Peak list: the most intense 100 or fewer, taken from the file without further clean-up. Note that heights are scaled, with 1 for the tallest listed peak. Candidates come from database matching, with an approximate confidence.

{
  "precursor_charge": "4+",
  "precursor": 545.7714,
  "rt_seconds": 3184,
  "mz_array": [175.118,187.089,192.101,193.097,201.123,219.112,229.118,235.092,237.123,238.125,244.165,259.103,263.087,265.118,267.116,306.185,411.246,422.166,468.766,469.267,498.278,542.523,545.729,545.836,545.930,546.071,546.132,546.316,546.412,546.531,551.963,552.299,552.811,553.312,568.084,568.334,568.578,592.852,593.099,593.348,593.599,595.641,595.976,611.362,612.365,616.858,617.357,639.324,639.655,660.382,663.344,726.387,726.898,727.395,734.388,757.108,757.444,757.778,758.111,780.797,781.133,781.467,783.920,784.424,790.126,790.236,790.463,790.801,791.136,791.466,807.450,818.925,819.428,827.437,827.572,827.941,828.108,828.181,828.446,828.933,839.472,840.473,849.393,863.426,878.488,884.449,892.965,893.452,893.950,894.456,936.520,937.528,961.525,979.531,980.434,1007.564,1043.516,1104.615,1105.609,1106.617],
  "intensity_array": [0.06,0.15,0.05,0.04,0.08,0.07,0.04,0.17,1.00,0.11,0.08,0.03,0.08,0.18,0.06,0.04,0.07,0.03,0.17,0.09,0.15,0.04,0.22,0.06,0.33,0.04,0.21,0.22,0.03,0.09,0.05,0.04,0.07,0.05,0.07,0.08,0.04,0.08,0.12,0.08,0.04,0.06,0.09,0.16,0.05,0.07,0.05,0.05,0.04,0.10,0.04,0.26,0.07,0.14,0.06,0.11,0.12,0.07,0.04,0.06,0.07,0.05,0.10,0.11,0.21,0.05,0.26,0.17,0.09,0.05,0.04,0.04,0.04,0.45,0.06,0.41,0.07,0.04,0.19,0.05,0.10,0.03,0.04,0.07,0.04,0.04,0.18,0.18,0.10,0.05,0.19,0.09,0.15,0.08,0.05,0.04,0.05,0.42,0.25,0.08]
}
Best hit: TYMMSNGYKPAPLDLSHVR (almost certain, 99%)
Molecular formula: C96H150N26O28S2
Share of listed intensity explained: 58%
Organism: Mus musculus
Precursor neutral mass: 2179.056 Da
Order taken from the database: T1-Y2, G7-Y8, H17-V18
Fragment assignments:
175.12 → y1
201.12 → internal-LS
229.12 → internal-LD
235.09 → internal-MM-28
237.12 → a2
238.13 → a2 isotope
259.10 → internal-SNG
263.09 → internal-MM
265.12 → b2
306.19 → y5^2+
411.25 → y3
422.17 → internal-SNGY
468.77 → y8^2+
469.27 → y8^2+ isotope
498.28 → y4
551.96 → y15^3+
552.30 → y15^3+ isotope
552.81 → y10^2+
553.31 → y10^2+ isotope
593.35 → y5-18
595.64 → y16^3+
595.98 → y16^3+ isotope
611.36 → y5
612.37 → y5 isotope
616.86 → y11^2+
617.36 → y11^2+ isotope
639.32 → y17^3+
639.66 → y17^3+ isotope
663.34 → internal-PLDLSH
726.39 → y6
726.90 → y13^2+
727.40 → y6 isotope
783.92 → y14^2+
784.42 → y14^2+ isotope
818.93 → y15-17^2+
819.43 → y15-17^2+ isotope
827.44 → y15^2+
827.94 → y15^2+ isotope
828.45 → y15^2+ 2nd isotope
839.47 → y7
840.47 → y7 isotope
884.45 → y16-17^2+
892.97 → y16^2+
936.52 → y8
937.53 → y8 isotope
1007.56 → y9
1104.62 → y10
1105.61 → y10 isotope
1106.62 → y10 2nd isotope

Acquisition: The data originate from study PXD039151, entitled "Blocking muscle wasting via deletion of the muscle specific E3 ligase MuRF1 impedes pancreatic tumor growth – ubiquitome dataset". Source species: Mus musculus. Conditions of this sample: material: tibialis anterior muscle (pooled); extract: diGly (K-ε-GG) ubiquitin remnant peptide enrichment. For digestion, trypsin was used. Instrument: Orbitrap Fusion Lumos; fragmentation: HCD.